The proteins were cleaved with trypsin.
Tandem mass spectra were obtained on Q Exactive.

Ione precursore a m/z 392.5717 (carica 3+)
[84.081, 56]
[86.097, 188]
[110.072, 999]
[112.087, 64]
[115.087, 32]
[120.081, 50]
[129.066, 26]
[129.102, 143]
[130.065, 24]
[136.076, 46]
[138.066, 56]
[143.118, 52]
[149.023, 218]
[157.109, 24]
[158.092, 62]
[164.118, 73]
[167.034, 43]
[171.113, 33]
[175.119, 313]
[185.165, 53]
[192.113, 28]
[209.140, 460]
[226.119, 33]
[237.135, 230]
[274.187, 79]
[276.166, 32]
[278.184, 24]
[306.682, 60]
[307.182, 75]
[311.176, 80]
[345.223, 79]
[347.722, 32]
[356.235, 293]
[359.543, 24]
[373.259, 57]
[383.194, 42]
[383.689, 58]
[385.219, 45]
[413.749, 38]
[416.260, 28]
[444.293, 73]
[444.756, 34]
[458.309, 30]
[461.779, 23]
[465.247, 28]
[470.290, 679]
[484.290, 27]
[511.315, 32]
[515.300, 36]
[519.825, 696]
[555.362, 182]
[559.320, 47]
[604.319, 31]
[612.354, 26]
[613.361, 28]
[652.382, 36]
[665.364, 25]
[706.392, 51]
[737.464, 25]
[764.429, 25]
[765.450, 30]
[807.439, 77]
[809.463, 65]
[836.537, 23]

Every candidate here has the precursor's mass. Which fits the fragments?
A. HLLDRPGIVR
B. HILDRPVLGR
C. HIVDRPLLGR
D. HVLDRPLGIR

Result: D, HVLDRPLGIR. How many b and y ions does each candidate match? 4 for A, 4 for B, 10 for C and 13 for D.

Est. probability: 99%
Peaks accounted for: 86.097 imm L/I; 110.072 imm H; 112.087 imm R-NH3; 143.118 LG-CO internal; 157.109 y1-H2O; 158.092 y1-NH3; 171.113 LG internal; 175.119 y1; 209.140 a2; 237.135 b2; 276.166 y7+++; 278.184 y5++; 311.176 b5++; 345.223 y3; 347.722 y6-NH3++; 356.235 y6++; 385.219 LDR internal; 413.749 y7++; 444.756 b8++; 458.309 y4; 461.779 y8-NH3++; 465.247 b4; 470.290 y8++; 484.290 VLDR internal; 511.315 y9-NH3++; 519.825 y9++; 555.362 y5; 604.319 b5-NH3; 809.463 y7-NH3
Probable co-eluting peptide: AGDKTFDAVVR (3+), giving 129.066 b2; 274.187 y2; 373.259 y3; 444.293 y4; 559.320 y5; 706.392 y6; 807.439 y7